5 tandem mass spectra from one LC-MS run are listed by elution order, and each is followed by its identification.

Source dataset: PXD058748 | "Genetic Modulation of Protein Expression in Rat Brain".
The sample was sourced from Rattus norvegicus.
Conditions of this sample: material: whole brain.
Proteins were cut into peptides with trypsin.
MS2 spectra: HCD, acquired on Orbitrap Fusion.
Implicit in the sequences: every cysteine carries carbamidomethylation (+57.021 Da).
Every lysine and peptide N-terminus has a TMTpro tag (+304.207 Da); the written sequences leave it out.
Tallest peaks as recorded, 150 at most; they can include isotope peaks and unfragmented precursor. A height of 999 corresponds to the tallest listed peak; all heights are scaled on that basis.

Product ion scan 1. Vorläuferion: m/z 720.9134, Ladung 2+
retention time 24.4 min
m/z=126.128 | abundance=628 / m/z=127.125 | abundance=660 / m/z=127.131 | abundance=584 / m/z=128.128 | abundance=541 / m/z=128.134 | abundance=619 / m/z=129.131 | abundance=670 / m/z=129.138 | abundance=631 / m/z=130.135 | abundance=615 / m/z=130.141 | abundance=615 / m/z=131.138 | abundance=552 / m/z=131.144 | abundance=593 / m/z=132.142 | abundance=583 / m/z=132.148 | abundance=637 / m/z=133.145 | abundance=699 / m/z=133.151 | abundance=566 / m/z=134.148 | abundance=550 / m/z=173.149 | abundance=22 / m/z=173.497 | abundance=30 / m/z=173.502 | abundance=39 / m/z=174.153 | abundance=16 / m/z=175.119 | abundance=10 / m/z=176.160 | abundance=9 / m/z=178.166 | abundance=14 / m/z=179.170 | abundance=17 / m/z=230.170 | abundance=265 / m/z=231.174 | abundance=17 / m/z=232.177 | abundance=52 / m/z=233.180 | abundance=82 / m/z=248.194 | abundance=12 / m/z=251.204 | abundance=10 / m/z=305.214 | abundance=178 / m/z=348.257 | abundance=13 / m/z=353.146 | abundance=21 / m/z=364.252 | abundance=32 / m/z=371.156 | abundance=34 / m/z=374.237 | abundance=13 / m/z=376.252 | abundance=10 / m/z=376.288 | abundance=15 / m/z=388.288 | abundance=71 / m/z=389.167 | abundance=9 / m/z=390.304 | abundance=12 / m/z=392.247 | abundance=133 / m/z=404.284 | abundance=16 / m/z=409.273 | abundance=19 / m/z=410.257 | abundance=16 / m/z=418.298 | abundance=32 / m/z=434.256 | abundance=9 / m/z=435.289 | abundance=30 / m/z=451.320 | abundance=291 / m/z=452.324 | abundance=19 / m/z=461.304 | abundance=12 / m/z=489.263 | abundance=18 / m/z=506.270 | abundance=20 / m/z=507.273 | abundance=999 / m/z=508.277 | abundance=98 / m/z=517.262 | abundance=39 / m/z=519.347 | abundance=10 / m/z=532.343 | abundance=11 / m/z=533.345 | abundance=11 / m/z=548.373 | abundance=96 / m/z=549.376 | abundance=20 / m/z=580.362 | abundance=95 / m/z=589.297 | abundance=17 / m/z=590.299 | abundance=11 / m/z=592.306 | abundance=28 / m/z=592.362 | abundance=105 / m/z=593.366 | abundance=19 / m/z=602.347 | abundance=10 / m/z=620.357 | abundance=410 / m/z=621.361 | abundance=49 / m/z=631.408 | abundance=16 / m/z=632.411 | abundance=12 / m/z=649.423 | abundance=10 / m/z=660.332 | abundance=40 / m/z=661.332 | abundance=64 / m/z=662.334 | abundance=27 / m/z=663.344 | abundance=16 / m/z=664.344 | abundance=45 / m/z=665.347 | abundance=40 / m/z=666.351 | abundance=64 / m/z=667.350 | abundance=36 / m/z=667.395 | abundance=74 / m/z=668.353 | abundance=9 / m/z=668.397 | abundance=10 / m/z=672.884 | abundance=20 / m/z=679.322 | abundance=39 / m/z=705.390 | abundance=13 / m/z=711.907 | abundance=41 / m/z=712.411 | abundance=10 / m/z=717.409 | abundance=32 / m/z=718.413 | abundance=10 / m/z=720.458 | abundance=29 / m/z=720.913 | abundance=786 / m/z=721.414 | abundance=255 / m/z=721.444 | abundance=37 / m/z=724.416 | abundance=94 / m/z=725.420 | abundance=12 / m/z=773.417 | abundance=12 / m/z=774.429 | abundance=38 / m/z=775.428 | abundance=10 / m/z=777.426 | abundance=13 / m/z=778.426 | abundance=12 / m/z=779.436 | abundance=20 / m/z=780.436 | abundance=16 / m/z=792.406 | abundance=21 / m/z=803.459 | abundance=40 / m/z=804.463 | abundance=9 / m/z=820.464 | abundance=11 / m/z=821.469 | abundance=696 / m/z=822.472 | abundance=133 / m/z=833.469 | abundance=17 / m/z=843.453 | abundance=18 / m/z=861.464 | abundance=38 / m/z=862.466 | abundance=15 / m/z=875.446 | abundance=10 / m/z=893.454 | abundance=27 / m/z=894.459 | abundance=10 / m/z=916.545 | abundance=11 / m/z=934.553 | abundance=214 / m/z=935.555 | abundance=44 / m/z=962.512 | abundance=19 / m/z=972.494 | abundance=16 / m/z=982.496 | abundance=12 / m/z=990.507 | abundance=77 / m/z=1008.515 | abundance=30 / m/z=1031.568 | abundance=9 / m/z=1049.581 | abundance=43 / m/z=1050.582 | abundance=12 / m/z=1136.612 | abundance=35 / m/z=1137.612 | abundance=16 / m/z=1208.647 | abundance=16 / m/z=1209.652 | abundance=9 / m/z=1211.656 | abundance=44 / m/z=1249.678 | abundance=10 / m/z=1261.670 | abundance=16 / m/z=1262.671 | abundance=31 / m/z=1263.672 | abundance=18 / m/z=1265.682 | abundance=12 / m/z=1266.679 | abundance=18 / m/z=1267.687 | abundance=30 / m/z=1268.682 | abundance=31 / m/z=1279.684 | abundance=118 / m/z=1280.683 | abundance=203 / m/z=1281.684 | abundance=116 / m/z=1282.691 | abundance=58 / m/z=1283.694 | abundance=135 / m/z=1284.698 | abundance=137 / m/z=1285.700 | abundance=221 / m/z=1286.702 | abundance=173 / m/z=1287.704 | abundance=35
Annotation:
ion	m/z
y1 +K	451.320
y2 +E	580.362
y3 +S	667.395
y4 +G	724.416
y5 +P	821.469
y6 +L	934.553
y7 +D	1049.581
b1 +S	392.247
b2 +D	507.273
b3 +L	620.357
b4 +P	717.409
b5 +G	774.429
b6 +S	861.464
b7 +E	990.507
y5-H2O	803.459
y6-H2O	916.545
y7-H2O	1031.568
b2-H2O	489.263
b3-H2O	602.347
b6-H2O	843.453
b7-H2O	972.494
a1	364.252
a3	592.362
a6	833.469
a7	962.512
precursor-H2O^2	711.907
precursor^2	720.913
internal-PGSE	371.156
cleaved tag	305.214
reporter	126.128
reporter	127.125
reporter	127.131
reporter	128.128
reporter	128.134
reporter	129.131
reporter	129.138
reporter	130.135
reporter	130.141
reporter	131.138
reporter	131.144
reporter	132.142
reporter	132.148
reporter	133.145
reporter	133.151
reporter	134.148
y1 13C	452.324
b2 13C	508.277
a3 13C	593.366
b3 13C	621.361
y3 13C	668.397
precursor-H2O^2 13C	712.411
b4 13C	718.413
precursor^2 13C	721.414
y4 13C	725.420
b5 13C	775.428
y5-H2O 13C	804.463
y5 13C	822.472
b6 13C	862.466
y6 13C	935.555
y7 13C	1050.582
Rank 1: SDLPGSEK
Confidence in the match: secure
Cleavages seen: 7 of 7
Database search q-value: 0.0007

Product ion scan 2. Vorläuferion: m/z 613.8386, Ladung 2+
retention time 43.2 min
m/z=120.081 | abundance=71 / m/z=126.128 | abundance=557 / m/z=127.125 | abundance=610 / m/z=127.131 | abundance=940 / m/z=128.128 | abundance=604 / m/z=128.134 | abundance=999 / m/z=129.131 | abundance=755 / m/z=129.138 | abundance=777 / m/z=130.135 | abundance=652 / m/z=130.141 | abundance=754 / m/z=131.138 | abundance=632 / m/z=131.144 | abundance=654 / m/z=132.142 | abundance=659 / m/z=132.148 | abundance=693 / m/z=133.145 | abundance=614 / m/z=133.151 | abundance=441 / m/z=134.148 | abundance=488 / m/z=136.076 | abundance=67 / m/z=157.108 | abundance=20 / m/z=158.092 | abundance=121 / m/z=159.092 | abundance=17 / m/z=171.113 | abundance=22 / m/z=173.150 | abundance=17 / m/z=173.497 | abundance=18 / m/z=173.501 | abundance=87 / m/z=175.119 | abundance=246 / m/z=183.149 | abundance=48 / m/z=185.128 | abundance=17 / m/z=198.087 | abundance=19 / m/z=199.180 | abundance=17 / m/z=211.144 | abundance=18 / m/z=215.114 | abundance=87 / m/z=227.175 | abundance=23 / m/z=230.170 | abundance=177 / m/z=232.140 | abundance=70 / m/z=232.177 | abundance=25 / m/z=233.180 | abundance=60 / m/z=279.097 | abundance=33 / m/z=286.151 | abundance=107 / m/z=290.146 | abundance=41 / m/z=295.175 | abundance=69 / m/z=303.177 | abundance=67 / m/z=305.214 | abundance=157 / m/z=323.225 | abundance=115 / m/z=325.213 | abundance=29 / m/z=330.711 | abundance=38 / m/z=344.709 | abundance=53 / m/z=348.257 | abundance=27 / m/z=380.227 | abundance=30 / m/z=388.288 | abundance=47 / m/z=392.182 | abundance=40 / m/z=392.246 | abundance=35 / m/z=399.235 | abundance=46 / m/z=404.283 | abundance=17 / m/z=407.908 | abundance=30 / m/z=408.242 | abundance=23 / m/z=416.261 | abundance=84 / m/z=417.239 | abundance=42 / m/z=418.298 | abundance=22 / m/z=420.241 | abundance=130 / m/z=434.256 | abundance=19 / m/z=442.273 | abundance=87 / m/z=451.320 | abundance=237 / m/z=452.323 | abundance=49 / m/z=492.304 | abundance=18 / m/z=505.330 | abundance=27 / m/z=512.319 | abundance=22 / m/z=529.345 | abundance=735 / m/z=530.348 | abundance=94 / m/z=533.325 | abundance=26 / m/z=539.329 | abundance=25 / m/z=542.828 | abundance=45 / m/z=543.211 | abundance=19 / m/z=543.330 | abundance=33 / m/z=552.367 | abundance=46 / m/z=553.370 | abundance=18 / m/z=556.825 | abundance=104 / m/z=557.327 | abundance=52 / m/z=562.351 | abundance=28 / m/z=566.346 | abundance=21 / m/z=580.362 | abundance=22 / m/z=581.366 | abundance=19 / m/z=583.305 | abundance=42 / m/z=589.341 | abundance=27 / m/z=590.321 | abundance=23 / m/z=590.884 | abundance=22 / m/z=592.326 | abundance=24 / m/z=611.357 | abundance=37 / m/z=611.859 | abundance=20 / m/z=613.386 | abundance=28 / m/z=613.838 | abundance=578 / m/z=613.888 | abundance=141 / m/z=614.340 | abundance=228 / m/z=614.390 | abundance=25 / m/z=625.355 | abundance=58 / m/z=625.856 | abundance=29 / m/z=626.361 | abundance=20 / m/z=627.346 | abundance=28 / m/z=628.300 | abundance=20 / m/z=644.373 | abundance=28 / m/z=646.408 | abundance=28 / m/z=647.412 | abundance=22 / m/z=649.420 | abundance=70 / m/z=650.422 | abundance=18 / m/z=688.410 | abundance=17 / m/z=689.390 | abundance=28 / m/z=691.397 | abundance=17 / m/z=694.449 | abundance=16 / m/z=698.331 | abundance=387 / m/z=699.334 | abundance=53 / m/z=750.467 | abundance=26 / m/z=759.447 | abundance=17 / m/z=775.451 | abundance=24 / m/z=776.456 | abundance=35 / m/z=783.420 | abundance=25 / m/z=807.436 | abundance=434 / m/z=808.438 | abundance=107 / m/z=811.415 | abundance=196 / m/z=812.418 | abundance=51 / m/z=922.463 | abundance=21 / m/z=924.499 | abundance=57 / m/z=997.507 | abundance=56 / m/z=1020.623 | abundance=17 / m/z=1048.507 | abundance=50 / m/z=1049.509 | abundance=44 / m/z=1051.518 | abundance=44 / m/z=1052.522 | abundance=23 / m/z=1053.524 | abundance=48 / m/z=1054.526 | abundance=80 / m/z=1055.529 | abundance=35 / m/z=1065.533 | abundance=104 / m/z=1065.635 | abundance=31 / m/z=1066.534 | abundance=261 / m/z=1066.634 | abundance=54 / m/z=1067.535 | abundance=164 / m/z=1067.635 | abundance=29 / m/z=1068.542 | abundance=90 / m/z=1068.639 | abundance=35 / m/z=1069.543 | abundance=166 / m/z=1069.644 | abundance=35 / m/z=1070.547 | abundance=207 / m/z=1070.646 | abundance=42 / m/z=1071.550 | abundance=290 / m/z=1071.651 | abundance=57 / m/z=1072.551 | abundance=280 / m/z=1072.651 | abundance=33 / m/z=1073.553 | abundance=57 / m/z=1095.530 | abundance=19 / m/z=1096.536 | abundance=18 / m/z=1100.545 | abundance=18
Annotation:
ion	m/z
y1 +R	175.119
y2 +G	232.140
y3 +A	303.177
y4 +L	416.261
y5 +I	529.345
y6 +D	644.373
y7 +Y	807.436
b1 +D	420.241
b2 +Y	583.305
b3 +D	698.331
b4 +I	811.415
b5 +L	924.499
y1-H2O	157.108
y1-NH3	158.092
y2-NH3	215.114
y3-NH3	286.151
y4-NH3	399.235
y5-NH3	512.319
y6-NH3	627.346
a1	392.246
a4	783.420
precursor^2	613.838
internal-LA	185.128
internal-IL-CO	199.180
internal-IL	227.175
internal-YD	279.097
internal-YDI	392.182
imm. Y	136.076
cleaved tag	305.214
reporter	126.128
reporter	127.125
reporter	127.131
reporter	128.128
reporter	128.134
reporter	129.131
reporter	129.138
reporter	130.135
reporter	130.141
reporter	131.138
reporter	131.144
reporter	132.142
reporter	132.148
reporter	133.145
reporter	133.151
reporter	134.148
y5 13C	530.348
precursor^2 13C	614.340
b3 13C	699.334
y7 13C	808.438
b4 13C	812.418
Rank 1: DYDILAGR
Confidence in the match: secure
Cleavages seen: 7 of 7
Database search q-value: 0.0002

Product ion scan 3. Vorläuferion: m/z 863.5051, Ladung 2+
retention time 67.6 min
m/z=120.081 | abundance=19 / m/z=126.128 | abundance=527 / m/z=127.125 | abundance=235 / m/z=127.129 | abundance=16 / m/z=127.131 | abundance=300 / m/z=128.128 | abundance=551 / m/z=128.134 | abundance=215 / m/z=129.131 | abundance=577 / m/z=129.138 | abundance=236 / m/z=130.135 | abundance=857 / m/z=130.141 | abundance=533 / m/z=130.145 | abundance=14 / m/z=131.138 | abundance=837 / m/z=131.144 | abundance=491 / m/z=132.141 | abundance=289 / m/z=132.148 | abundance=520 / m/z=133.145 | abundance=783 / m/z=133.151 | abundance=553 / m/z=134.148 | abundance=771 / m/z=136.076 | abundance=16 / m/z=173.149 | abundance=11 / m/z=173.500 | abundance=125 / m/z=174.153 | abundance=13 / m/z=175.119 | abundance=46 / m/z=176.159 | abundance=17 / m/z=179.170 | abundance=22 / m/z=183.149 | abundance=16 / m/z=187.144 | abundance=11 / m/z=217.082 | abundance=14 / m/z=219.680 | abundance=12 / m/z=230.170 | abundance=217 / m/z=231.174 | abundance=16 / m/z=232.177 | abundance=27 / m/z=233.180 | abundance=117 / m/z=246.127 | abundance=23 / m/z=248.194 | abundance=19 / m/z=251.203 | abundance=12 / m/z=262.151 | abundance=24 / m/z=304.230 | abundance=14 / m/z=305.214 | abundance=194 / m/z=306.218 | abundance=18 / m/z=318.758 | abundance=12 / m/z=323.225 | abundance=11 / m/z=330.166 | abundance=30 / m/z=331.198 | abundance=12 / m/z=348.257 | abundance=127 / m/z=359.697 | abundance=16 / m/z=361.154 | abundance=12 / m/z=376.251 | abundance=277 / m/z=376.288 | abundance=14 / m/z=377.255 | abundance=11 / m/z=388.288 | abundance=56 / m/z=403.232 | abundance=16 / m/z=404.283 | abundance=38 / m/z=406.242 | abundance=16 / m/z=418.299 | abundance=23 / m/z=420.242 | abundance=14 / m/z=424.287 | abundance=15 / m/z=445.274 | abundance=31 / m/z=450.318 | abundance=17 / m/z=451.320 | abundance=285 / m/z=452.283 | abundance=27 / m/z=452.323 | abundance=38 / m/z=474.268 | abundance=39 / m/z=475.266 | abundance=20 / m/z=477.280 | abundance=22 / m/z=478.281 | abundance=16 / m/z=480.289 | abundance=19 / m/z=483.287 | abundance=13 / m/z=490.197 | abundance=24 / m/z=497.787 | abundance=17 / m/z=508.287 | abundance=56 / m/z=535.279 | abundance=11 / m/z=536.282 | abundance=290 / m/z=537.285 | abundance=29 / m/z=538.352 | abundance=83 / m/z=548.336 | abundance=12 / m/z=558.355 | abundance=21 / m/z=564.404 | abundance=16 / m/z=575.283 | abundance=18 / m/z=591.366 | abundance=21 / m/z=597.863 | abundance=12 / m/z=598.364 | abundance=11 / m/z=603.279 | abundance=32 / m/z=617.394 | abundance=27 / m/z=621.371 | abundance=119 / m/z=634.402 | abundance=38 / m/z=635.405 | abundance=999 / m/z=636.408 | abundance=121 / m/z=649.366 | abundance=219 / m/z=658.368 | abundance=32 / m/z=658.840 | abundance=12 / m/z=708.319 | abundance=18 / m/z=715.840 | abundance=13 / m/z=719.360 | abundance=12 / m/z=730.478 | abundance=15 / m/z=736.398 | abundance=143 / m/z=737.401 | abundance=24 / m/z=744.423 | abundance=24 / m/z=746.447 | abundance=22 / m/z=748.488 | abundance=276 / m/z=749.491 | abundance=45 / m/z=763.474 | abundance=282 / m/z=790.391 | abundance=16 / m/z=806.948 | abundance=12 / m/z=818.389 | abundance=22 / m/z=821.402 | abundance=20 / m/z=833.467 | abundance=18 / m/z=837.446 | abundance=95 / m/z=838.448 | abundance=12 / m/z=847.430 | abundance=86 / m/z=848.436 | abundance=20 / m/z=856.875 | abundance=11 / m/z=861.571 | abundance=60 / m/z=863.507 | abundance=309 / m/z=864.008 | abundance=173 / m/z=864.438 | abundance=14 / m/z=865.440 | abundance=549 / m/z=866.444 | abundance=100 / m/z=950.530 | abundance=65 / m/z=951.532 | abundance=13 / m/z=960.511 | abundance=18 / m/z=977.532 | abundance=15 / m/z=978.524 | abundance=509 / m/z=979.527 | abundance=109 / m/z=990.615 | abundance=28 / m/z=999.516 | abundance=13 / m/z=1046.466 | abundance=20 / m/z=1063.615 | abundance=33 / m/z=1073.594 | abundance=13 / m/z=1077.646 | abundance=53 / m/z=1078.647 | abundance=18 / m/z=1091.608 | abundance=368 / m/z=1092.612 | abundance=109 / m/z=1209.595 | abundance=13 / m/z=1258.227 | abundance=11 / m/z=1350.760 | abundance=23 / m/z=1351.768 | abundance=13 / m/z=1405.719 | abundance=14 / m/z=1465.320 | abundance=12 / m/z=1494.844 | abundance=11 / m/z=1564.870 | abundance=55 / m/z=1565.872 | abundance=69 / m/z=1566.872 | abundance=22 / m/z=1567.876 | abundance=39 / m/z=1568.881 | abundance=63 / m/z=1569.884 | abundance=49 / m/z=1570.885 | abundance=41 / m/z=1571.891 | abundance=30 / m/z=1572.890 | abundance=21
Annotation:
ion	m/z
y1 +K	451.320
y2 +S	538.352
y3 +P	635.405
y4 +L	748.488
y5 +I	861.571
y6 +E	990.615
y7 +S	1077.646
y9 +CI	1350.760
b1 +A	376.251
b2 +C	536.282
b3 +I	649.366
b4 +S	736.398
b5 +E	865.440
b6 +I	978.524
b7 +L	1091.608
y3-H2O	617.394
y4-H2O	730.478
b5-H2O	847.430
b6-H2O	960.511
b7-H2O	1073.594
a1	348.257
a2	508.287
a3	621.371
a5	837.446
a6	950.530
a7	1063.615
precursor^2	863.507
internal-SE	217.082
internal-ISE	330.166
internal-CIS	361.154
internal-CISE	490.197
cleaved tag	305.214
reporter	126.128
reporter	127.125
reporter	127.129
reporter	127.131
reporter	128.128
reporter	128.134
reporter	129.131
reporter	129.138
reporter	130.135
reporter	130.141
reporter	130.145
reporter	131.138
reporter	131.144
reporter	132.141
reporter	132.148
reporter	133.145
reporter	133.151
reporter	134.148
cleaved tag 13C	306.218
b1 13C	377.255
y1 13C	452.323
b2 13C	537.285
y3 13C	636.408
b4 13C	737.401
y4 13C	749.491
a5 13C	838.448
b5-H2O 13C	848.436
precursor^2 13C	864.008
b5 13C	866.444
a6 13C	951.532
b6 13C	979.527
y7 13C	1078.647
b7 13C	1092.612
y9 13C	1351.768
Rank 1: ACISEILPSK
Confidence in the match: secure
Cleavages seen: 9 of 9
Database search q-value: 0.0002

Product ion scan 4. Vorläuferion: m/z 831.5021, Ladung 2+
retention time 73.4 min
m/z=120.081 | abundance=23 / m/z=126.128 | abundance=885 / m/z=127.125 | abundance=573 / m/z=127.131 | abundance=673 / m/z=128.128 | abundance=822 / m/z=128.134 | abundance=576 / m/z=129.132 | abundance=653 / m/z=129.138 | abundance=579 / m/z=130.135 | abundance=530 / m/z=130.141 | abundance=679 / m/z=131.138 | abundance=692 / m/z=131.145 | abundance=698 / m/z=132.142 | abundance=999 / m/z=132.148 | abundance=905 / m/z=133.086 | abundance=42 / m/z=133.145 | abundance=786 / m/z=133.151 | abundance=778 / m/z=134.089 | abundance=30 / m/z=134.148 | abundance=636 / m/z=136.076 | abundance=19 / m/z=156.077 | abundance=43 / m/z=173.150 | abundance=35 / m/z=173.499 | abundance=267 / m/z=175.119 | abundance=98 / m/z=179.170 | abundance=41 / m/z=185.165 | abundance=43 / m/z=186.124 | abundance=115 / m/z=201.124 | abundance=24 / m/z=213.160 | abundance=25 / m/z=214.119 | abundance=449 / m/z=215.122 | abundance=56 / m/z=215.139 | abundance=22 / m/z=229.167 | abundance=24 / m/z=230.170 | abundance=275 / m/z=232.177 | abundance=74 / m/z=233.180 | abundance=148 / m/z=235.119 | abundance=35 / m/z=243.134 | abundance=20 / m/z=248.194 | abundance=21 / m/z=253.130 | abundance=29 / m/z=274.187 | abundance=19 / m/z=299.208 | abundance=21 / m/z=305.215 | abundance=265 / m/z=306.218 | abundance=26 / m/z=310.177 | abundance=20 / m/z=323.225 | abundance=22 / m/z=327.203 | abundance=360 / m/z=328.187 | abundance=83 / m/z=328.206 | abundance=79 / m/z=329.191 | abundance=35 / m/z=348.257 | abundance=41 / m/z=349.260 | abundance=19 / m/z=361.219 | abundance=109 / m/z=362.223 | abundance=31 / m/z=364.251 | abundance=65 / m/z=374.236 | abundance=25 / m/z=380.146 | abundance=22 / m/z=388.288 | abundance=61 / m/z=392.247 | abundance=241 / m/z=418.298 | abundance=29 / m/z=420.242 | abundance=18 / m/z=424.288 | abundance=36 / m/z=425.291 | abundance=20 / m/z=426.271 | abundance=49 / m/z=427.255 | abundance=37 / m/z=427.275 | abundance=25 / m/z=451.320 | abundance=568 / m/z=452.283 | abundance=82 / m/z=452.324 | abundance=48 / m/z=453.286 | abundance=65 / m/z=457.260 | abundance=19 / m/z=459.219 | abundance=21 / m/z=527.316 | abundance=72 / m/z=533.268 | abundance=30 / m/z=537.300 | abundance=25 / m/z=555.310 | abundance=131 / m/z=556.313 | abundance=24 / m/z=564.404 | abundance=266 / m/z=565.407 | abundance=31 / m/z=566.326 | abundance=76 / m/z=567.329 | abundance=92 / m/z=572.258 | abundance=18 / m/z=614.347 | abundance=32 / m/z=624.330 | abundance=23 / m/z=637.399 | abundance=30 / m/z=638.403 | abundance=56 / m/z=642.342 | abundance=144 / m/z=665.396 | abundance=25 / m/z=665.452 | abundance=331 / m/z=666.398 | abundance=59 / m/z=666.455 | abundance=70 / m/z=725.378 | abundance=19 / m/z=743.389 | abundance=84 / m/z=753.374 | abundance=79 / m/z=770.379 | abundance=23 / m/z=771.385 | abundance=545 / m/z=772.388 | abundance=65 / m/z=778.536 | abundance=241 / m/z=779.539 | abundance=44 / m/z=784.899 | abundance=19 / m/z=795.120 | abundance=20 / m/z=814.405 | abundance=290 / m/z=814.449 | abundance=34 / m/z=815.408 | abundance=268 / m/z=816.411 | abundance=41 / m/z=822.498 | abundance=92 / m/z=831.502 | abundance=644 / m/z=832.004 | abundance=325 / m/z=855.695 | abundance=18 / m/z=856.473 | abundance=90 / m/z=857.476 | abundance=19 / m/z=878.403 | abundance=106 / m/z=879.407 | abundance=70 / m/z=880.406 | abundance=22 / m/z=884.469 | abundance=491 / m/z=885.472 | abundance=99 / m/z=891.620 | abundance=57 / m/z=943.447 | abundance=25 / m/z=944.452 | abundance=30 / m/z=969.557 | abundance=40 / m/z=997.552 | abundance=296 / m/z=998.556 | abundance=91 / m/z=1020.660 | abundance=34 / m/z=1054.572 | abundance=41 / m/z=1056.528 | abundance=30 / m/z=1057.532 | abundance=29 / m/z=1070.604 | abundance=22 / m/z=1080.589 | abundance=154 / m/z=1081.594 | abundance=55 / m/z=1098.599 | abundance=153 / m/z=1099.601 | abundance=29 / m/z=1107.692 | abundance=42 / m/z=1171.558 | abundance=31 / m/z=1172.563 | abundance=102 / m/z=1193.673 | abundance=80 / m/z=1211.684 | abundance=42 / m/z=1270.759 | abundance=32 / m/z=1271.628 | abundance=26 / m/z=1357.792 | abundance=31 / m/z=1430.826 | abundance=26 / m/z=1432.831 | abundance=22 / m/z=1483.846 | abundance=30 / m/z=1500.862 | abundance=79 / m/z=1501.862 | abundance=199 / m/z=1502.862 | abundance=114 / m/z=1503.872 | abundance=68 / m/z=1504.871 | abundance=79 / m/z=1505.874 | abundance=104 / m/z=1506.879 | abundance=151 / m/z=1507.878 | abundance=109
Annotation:
ion	m/z
y1 +K	451.320
y2 +L	564.404
y3 +T	665.452
y4 +L	778.536
y5 +I	891.620
y6 +E	1020.660
y7 +S	1107.692
y8 +Y	1270.759
b1 +S	392.247
b2 +Y	555.310
b3 +S	642.342
b4 +E	771.385
b5 +I	884.469
b6 +L	997.552
b7 +T	1098.599
b8 +L	1211.684
b2-H2O	537.300
b3-H2O	624.330
b4-H2O	753.374
b7-H2O	1080.589
b8-H2O	1193.673
a1	364.251
a2	527.316
a3	614.347
a4	743.389
a5	856.473
a6	969.557
a7	1070.604
precursor-H2O^2	822.498
precursor^2	831.502
internal-LT	215.139
internal-EI	243.134
internal-YSE	380.146
imm. Y	136.076
cleaved tag	305.215
reporter	126.128
reporter	127.125
reporter	127.131
reporter	128.128
reporter	128.134
reporter	129.132
reporter	129.138
reporter	130.135
reporter	130.141
reporter	131.138
reporter	131.145
reporter	132.142
reporter	132.148
reporter	133.145
reporter	133.151
reporter	134.148
cleaved tag 13C	306.218
y1 13C	452.324
b2 13C	556.313
y2 13C	565.407
y3 13C	666.455
b4 13C	772.388
y4 13C	779.539
precursor^2 13C	832.004
a5 13C	857.476
b5 13C	885.472
b6 13C	998.556
b7-H2O 13C	1081.594
b7 13C	1099.601
Rank 1: SYSEILTLK
Confidence in the match: secure
Cleavages seen: 8 of 8
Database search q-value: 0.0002

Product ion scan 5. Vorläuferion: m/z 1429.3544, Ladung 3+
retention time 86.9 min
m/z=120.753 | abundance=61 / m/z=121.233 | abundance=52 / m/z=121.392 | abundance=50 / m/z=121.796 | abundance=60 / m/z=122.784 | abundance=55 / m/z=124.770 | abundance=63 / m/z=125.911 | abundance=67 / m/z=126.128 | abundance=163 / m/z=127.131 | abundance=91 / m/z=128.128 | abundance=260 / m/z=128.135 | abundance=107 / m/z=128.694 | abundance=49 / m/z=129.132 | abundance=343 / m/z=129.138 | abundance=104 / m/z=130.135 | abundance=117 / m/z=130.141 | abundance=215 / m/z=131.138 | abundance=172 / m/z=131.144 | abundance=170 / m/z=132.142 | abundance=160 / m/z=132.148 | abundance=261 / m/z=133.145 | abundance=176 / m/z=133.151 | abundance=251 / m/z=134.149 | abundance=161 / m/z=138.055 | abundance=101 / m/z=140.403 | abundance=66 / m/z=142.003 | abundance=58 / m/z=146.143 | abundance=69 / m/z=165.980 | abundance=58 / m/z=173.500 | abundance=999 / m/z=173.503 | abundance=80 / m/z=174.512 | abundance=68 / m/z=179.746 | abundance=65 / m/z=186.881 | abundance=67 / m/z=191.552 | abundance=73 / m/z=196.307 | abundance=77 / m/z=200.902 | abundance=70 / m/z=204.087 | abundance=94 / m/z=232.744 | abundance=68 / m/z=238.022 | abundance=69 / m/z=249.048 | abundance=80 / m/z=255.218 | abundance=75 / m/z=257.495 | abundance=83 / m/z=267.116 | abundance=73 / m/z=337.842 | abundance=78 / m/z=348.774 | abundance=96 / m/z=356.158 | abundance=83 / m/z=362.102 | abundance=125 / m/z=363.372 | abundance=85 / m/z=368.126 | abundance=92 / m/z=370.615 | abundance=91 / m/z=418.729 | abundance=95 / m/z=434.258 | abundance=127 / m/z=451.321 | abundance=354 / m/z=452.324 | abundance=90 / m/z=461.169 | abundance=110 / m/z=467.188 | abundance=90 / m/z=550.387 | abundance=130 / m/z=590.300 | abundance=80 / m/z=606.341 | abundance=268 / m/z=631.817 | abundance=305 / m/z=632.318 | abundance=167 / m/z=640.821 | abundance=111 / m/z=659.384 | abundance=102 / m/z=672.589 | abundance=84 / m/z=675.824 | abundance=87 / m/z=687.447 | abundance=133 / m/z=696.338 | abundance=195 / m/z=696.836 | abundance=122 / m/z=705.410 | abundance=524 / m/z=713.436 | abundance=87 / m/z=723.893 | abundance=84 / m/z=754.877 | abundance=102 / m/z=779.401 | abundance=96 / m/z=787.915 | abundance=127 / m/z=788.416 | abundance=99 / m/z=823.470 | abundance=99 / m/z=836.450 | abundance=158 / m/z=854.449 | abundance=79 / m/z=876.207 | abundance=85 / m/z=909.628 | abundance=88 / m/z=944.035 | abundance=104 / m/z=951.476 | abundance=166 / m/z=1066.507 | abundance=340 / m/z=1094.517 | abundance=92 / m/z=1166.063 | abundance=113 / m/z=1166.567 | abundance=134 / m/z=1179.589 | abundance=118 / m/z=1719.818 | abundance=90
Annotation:
ion	m/z
y1 +K	451.321
y2 +V	550.387
y3 +H	687.447
y14^2	787.915
y23^2	1166.063
b1 +E	434.258
b3 +TA	606.341
b4 +V	705.410
b5 +M	836.450
b6 +D	951.476
b7 +D	1066.507
b8 +L	1179.589
y14-NH3^2	779.401
internal-SPGN	356.158
internal-MDD	362.102
internal-VMDD	461.169
reporter	126.128
reporter	127.131
reporter	128.128
reporter	128.135
reporter	129.132
reporter	129.138
reporter	130.135
reporter	130.141
reporter	131.138
reporter	131.144
reporter	132.142
reporter	132.148
reporter	133.145
reporter	133.151
reporter	134.149
y1 13C	452.324
y14^2 13C	788.416
y23^2 13C	1166.567
Rank 1: ETAVMDDLTEVLCSSPGNSGATGDGASSGASGAQNHVK
Confidence in the match: probable
Cleavages seen: 12 of 37
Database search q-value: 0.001